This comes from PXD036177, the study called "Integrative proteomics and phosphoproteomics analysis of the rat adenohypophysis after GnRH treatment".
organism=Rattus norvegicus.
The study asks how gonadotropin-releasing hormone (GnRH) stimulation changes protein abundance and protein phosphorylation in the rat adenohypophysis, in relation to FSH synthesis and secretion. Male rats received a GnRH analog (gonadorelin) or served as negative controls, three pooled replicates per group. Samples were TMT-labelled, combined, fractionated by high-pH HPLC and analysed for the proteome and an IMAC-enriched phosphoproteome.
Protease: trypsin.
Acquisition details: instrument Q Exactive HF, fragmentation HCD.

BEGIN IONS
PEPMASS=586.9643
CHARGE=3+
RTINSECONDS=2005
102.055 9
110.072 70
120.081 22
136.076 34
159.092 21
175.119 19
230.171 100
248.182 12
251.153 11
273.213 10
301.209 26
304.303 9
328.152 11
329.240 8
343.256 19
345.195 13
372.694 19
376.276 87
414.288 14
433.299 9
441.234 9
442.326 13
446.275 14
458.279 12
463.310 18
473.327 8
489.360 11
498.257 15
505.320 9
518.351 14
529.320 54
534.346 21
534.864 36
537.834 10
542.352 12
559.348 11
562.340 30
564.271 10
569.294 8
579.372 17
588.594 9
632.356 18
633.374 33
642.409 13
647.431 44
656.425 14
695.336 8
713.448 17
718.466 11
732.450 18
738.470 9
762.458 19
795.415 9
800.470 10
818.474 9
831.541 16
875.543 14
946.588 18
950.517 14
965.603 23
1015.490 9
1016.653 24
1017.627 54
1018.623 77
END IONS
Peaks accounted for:
230.171 → tag ion
136.076 → Y immonium
159.092 → W immonium
372.694 → b4++
175.119 → y1
632.356 → y5
446.275 → y4
251.153 → b2++
564.271 → b7++
1015.490 → y8
795.415 → y6
Proposed peptide: (+229.16)-RDQDGYYWITGR, strong, 90%
Modified residues: a TMT 6/10/11-plex tag on the N-terminus | Calculated monoisotopic mass: 1757.8688 Da | Mass error: +1.3 ppm | Share of listed intensity explained: 20% | Backbone bonds with an ion: 6 of 11 | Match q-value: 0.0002 | Source protein: Propionate--CoA ligase (Acss2, A0A8I6GJ11) | Location: 583-594 | Residues the ladder does not order: R1-D2, Q3-D4, G5-Y6, I9-G11